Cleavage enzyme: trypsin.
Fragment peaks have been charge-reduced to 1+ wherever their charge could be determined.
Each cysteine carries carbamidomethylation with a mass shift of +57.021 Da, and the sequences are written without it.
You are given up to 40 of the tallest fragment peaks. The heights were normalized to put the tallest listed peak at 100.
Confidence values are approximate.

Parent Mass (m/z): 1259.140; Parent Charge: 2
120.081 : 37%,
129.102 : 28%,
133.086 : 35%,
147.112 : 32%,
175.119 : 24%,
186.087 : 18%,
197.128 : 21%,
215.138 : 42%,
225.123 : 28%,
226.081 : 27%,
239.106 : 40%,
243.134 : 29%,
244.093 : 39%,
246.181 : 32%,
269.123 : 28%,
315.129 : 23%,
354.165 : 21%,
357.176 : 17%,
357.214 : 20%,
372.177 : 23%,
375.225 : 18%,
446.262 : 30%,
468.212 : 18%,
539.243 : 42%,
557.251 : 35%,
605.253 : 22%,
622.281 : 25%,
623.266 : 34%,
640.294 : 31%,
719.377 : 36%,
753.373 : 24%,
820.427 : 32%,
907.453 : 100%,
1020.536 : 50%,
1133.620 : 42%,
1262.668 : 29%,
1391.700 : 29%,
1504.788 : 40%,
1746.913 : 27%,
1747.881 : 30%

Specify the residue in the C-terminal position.
K, lysine.

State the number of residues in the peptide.
22 residues.

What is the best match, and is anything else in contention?
ELENATINQLEELLSTCLAEVK (confidence 99%)

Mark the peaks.
y1-H2O	129.10
y1	147.11
int(NA)	186.09
a2	215.14
b2-H2O	225.12
int(EN-H2O)	226.08
b2	243.13
int(EN)	244.09
y2	246.18
int(ENA)	315.13
b3-H2O	354.17
int(LEN)	357.18
y3-H2O	357.21
b3	372.18
y3	375.23
y4	446.26
b4-H2O	468.21
b5-H2O	539.24
b5	557.25
b6-H2O	640.29
y6	719.38
b7-H2O	753.37
y7	820.43
y8	907.45
y9	1020.54
y10	1133.62
y11	1262.67
y12	1391.70
y13	1504.79
y15	1746.91

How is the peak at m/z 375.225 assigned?
Assignment for m/z 375.225: y3, i.e. the last 3 residues (EVK), charge 1+.

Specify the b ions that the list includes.
b2, b3 and b5.